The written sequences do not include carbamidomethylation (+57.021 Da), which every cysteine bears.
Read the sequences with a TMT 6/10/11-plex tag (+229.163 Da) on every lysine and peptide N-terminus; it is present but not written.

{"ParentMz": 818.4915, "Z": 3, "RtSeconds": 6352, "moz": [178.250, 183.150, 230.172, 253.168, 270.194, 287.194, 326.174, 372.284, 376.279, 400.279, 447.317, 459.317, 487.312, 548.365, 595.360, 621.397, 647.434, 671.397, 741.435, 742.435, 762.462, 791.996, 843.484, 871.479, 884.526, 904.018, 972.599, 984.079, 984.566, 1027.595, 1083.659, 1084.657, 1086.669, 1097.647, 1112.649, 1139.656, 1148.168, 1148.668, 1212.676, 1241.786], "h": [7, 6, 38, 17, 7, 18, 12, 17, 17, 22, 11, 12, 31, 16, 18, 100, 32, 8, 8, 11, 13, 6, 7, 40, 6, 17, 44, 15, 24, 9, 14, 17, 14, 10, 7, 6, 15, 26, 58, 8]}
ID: GLSPSAELIDLRPIDVTAK
How sure: 99%
Modified residues: only the fixed ones | Chemical formula: C104[13C]8H191N25[15N]2O33 | Backbone bonds with an ion: 15 of 18 | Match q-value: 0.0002 | Protein match: Transcriptional regulator, GntR family (Dhaf_2626, B8FVE3) | Residues: 97-115 | Organism: Desulfitobacterium hafniense | Order taken from the database: P4-S5, L11-R12, P13-I14
Fragment annotation: 230.172 intact tag, 270.194 int. LR, 287.194 b1, 326.174 int. PID, 372.284 a2, 376.279 y1, 400.279 b2, 447.317 y2, 459.317 a3, 487.312 b3, 548.365 y3, 621.397 y9 2+, 647.434 y4, 671.397 b5, 741.435 b12 2+, 742.435 b6, 762.462 y5, 791.996 y12 2+, 843.484 a7, 871.479 b7, 904.018 b15 2+, 972.599 y7, 984.079 y16 2+, 984.566 b8, 1027.595 y17 2+, 1097.647 b9, 1212.676 b10, 1241.786 y9

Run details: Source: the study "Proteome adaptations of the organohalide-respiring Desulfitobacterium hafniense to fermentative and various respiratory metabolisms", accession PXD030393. Species sampled: Desulfitobacterium hafniense DCB-2. The sample: strain: DCB-2; material: cells; extract: OFF-Gel peptide fraction; fraction: 02. The protease here was trypsin. Instrument used: Orbitrap Fusion Lumos. Fragmentation used: HCD.